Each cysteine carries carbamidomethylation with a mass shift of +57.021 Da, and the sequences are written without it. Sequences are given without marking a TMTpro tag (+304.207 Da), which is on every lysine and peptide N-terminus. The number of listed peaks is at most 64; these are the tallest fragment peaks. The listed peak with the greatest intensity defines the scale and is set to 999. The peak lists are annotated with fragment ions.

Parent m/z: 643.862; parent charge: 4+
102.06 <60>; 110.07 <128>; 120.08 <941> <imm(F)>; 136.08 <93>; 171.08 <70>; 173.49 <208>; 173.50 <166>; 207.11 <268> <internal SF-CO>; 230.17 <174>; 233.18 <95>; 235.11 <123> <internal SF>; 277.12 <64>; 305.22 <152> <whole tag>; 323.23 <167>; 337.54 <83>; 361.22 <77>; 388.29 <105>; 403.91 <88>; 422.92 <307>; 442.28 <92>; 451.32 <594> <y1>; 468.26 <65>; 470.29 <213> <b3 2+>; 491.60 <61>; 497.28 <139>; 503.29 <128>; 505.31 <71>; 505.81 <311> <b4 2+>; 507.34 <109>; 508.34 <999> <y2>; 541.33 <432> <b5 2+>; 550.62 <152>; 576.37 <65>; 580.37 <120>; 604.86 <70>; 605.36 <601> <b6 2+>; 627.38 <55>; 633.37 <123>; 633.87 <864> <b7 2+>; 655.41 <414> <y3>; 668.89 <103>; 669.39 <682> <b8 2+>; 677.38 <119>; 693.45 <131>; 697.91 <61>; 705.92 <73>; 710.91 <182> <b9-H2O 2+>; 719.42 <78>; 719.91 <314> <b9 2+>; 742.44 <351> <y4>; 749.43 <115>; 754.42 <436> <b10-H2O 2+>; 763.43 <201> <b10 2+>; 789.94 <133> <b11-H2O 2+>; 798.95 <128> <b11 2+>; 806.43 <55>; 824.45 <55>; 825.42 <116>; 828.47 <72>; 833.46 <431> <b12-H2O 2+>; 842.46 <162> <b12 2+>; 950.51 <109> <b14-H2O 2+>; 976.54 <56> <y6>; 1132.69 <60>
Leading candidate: KSDAAQGATSASFSFGK (99%)
Mods: only the fixed ones
Elemental formula: C95[13C]21H185N23[15N]6O35
Calculated monoisotopic mass: 2571.4115 Da
Share of listed intensity explained: 69%
Bonds covered: 14 of 16
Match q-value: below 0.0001
Organism: Mus musculus
Order not shown by the fragments: K1-D3

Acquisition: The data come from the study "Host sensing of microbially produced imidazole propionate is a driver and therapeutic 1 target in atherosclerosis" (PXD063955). Sample: Mus musculus. Enzymatic digestion was performed using trypsin. Instrument: Orbitrap Fusion, HCD.